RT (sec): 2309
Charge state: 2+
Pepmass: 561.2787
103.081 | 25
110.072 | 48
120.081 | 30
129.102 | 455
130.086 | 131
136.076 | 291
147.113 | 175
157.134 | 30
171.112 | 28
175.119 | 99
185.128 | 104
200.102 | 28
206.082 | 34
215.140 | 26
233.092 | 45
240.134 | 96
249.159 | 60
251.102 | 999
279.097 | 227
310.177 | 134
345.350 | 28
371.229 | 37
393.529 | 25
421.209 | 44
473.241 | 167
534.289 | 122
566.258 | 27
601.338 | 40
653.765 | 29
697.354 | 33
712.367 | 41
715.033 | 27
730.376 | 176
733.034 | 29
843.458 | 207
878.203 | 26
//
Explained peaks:
m/z 147.113: y1
m/z 310.177: y2
m/z 473.241: y3
m/z 601.338: y4
m/z 730.376: y5
m/z 843.458: y6
m/z 279.097: b2
m/z 129.102: y1-H2O
m/z 130.086: y1-NH3
m/z 712.367: y5-H2O
m/z 251.102: a2
m/z 371.229: int. LEK
m/z 421.209: int. EKY
m/z 136.076: imm. Y
Interpretation: DYLEKYYK
Probability: 0.99
Calculated monoisotopic mass: 1120.5441 Da
Precursor error: -1.1 ppm
Backbone bonds with an ion: 6 of 7
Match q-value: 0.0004
Species: Homo sapiens

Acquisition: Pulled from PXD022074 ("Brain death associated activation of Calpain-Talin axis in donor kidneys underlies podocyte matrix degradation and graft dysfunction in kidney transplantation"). The sample analysed here came from Homo sapiens. Recorded for this sample: run type: fraction series; material: kidney cortex biopsy, pooled; fraction: gel slice 19. Enzymatic digestion was performed using trypsin. MS instrument: Q Exactive HF.